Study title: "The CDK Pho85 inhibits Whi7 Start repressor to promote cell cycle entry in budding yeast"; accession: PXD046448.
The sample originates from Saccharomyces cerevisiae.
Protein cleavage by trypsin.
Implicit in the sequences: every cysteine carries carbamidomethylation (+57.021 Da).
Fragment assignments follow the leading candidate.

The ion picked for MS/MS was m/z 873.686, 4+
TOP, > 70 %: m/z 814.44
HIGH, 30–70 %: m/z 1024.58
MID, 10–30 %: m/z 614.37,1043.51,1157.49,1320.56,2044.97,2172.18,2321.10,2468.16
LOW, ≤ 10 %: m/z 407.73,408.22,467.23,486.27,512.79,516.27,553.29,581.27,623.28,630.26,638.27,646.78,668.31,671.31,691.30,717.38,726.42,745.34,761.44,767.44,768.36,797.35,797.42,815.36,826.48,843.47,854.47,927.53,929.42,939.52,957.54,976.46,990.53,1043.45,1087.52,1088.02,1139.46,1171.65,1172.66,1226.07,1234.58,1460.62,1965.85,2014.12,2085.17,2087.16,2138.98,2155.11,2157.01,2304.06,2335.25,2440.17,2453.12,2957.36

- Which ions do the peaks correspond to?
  [(717.38, "y6"), (814.44, "y7 +P"), (407.73, "y7(2+)"), (927.53, "y8 +I"), (1024.58, "y9 +P"), (512.79, "y9(2+)"), (1171.65, "y10 +F"), (2014.12, "y17"), (2085.17, "y18 +A"), (2172.18, "y19 +S"), (2335.25, "y20 +Y"), (467.23, "b4"), (581.27, "b5 +N"), (668.31, "b6 +S"), (815.36, "b7 +F"), (929.42, "b8 +N"), (1043.45, "b9 +N"), (1157.49, "b10 +N"), (1320.56, "b11 +Y"), (1087.52, "b19(2+)"), (2321.10, "b20 +F"), (2468.16, "b21 +F"), (1234.58, "b21(2+)"), (797.42, "y7-NH3"), (797.35, "b7-H2O"), (1460.62, "b13-H2O"), (2157.01, "b19-NH3"), (2304.06, "b20-NH3"), (1226.07, "b21-NH3(2+)"), (2440.17, "a21"), (486.27, "internal PLQF"), (1088.02, "b19(2+) isotope"), (1172.66, "y10 isotope")]

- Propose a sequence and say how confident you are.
  SIHENSFNNNYSATQKPLQFFPIPTNLQNK
Confidence: 0.99